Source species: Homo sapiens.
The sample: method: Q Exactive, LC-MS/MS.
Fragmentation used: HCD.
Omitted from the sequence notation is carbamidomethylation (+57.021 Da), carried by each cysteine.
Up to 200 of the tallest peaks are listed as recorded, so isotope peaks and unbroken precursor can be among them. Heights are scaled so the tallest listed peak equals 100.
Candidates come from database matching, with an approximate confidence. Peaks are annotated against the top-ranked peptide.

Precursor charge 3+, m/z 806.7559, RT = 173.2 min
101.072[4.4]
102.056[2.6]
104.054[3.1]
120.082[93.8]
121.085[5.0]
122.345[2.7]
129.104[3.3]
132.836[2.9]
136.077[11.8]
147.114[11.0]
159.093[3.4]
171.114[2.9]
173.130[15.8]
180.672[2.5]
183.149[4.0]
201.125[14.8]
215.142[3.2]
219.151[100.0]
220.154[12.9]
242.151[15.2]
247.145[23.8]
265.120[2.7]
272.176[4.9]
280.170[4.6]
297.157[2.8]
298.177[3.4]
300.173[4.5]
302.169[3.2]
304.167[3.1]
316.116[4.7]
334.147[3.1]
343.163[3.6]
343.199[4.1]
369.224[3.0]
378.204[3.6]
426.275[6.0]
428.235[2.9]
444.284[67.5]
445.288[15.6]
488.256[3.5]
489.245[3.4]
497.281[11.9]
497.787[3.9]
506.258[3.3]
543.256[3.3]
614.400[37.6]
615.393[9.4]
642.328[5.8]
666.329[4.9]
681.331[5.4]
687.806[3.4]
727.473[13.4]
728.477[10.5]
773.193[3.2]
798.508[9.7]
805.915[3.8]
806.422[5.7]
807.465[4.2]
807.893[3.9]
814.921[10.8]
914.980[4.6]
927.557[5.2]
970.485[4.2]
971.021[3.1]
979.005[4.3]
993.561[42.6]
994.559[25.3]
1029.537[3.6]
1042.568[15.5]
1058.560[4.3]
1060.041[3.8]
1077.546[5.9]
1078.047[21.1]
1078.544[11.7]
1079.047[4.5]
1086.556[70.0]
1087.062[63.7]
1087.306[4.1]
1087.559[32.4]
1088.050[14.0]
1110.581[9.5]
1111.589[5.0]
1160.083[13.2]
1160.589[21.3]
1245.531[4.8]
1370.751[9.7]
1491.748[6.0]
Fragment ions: 147.114 = y1 +K | 444.284 = y4 +PTV | 727.473 = y7 +LGL | 798.508 = y8 +A | 927.557 = y9 +E | 814.921 = y15^2+ | 914.980 = y17^2+ +SL | 979.005 = y18^2+ +Q | 1029.537 = y19^2+ +T | 1086.556 = y21^2+ +GG | 1160.083 = y22^2+ +F | 247.145 = b2 +VF | 304.167 = b3 +G | 129.104 = y1-18 | 426.275 = y4-18 | 970.485 = y18-17^2+ | 1077.546 = y21-18^2+ | 506.258 = b10-17^2+ | 219.151 = a2 | 171.114 = int LG | 173.130 = int SL-28 | 201.125 = int SL | 242.151 = int ALG | 298.177 = int PTV | 316.116 = int DEA | 101.072 = immonium Q | 102.056 = immonium E | 120.082 = immonium F | 121.085 = immonium F 13C | 220.154 = a2 13C | 445.288 = y4 13C | 728.477 = y7 13C | 1087.062 = y21^2+ 13C | 1087.559 = y21^2+ 13C2 | 1160.589 = y22^2+ 13C
Plausible peptides: {"VFGGTQSLHTNSFDEALGLPTVK": 0.99}
Modified residues: none
Elemental formula: C108H168N28O35
Theoretical neutral mass: 2417.2227 Da
Mass error: +9.6 ppm
Share of listed intensity explained: 65%
Bonds covered: 12 of 22
Species: Homo sapiens
Precursor neutral mass: 2417.246 Da
Order not fixed by the main ion series: S7-L8, H9-D14, L17-L19, P20-V22